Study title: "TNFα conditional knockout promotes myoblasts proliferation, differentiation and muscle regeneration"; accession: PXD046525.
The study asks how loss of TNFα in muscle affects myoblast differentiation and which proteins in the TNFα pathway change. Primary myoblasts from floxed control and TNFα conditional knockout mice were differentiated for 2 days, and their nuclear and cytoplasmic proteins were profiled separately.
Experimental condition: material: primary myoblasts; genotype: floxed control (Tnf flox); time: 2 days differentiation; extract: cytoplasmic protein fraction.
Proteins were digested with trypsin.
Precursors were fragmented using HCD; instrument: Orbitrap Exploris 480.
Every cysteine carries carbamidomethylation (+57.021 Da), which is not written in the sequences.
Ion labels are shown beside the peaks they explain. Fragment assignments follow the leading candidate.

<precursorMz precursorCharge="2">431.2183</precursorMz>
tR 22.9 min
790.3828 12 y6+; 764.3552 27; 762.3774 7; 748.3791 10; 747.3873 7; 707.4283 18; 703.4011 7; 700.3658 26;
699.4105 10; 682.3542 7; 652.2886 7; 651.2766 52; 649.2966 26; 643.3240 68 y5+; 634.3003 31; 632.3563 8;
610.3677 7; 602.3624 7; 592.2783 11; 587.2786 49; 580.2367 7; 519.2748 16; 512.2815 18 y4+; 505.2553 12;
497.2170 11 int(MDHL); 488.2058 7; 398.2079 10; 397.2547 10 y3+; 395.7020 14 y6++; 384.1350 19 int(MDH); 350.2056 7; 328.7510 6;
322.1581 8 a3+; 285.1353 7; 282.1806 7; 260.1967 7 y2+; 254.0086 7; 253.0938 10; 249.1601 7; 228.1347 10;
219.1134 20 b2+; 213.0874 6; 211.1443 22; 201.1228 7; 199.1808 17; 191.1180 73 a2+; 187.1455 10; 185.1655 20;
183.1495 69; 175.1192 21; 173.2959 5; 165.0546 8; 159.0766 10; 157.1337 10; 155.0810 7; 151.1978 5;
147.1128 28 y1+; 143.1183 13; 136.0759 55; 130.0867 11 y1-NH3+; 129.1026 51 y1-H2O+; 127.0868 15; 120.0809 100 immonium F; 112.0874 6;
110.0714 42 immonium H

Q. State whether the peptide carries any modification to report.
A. Negative.

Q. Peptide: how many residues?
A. Number of residues: 7.

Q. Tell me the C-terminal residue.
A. Lysine, symbol K.

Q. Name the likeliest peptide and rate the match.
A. {"AFMDHLK": "high"}

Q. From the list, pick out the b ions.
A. b2.